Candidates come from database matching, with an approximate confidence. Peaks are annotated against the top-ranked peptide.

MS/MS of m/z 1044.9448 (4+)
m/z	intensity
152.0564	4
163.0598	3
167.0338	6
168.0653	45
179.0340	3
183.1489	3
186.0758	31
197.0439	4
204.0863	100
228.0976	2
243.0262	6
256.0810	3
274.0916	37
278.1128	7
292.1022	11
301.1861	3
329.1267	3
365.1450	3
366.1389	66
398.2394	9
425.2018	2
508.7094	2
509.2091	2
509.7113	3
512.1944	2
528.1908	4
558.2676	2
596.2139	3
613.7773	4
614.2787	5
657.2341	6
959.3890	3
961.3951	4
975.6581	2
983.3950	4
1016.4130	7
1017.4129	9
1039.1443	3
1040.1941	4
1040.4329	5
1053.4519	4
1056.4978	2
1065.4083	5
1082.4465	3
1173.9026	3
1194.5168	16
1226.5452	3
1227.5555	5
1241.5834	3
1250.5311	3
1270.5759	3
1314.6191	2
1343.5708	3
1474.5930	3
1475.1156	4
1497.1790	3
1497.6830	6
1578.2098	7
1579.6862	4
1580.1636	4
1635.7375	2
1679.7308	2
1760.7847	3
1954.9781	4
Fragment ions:
- y(3), 301.19
- y(4), 398.24
- y(5), 558.27
- y(31)(3+), 1194.52
- y(34)(4+), 975.66
- b(2), 278.11
- b(3), 365.15
- b(5), 596.21
- precursor-H2O(4+), 1040.43
Sequence: YNSC[Carbamidomethyl]APAC[Carbamidomethyl]QVTC[Carbamidomethyl]QHPEPLAC[Carbamidomethyl]PVQC[Carbamidomethyl]VEGC[Carbamidomethyl]HAHC[Carbamidomethyl]PPGK 60%; alternatively other 40%
Observed mass: 4175.750 Da

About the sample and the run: The digest was prepared with trypsin. Fragmentation method: HCD.